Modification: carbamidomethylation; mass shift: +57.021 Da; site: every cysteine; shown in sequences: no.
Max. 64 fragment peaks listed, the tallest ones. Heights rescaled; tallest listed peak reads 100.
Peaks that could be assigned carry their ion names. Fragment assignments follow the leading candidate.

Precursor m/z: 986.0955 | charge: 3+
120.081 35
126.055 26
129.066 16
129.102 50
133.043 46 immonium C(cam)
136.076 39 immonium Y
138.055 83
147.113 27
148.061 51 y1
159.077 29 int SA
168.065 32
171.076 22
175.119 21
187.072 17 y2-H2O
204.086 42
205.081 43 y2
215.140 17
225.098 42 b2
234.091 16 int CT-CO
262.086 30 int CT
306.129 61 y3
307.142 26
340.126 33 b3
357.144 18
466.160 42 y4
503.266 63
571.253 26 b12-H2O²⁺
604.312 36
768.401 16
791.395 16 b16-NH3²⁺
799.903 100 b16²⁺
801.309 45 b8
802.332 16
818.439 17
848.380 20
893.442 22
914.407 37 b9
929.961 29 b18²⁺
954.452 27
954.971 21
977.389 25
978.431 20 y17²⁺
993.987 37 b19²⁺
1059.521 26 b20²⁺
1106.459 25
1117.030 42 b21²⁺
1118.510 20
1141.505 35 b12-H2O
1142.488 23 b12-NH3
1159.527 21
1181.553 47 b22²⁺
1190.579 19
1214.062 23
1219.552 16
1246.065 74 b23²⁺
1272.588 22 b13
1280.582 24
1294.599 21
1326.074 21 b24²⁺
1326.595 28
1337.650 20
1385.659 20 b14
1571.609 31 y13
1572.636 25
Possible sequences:
#1 HSN[+0.9840]M[+15.9949]SGGLISASLLGRPYQMDEECTGE - 0.95
Chemical formula: C120H190N34O47S3
Calculated monoisotopic mass: 2955.2685 Da
Bond coverage: 17 of 26
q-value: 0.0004
Neutral mass: 2955.265 Da
Order not fixed by the main ion series: H1-S2, M4-L8, A11-L13, G15-R16, P17-Y18

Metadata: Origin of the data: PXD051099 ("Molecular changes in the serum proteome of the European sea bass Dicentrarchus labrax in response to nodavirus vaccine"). The sample originates from Dicentrarchus labrax. Experimental condition: material: blood serum. The proteins had been digested by trypsin. Analysis was carried out on Orbitrap Exploris 480.